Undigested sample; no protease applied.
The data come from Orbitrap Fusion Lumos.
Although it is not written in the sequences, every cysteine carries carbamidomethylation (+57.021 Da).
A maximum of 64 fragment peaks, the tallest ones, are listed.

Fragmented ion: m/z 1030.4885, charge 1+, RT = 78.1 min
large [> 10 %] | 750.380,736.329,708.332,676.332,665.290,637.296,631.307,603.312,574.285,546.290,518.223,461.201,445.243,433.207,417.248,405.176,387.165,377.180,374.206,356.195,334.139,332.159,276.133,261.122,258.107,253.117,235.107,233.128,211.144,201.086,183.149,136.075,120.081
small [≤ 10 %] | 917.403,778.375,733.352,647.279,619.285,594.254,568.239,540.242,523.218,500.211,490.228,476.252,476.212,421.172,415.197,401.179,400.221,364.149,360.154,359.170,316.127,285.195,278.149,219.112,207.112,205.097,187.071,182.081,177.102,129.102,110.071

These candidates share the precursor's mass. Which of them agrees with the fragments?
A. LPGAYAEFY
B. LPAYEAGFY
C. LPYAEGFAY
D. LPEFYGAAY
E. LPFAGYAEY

Answer: C
Totals of matched b and y ions: 3 for A, 5 for B, 9 for C, 5 for D and 3 for E.

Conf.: 99%
Fragment ions:
- 182.08: y1
- 253.12: y2
- 917.40: y8
- 211.14: b2
- 374.21: b3
- 445.24: b4
- 574.29: b5
- 631.31: b6
- 778.38: b7
- 235.11: y2-H2O
- 568.24: y5-H2O
- 183.15: a2
- 417.25: a4
- 546.29: a5
- 603.31: a6
- 750.38: a7
- 258.11: AEG internal
- 276.13: GFA internal
- 316.13: EGF-H2O internal
- 332.16: PYA internal
- 334.14: EGF internal
- 364.15: YAE internal
- 405.18: AEGF internal
- 421.17: YAEG internal
- 461.20: PYAE internal
- 518.22: PYAEG internal
- 665.29: PYAEGF internal
- 120.08: F immonium
- 136.08: Y immonium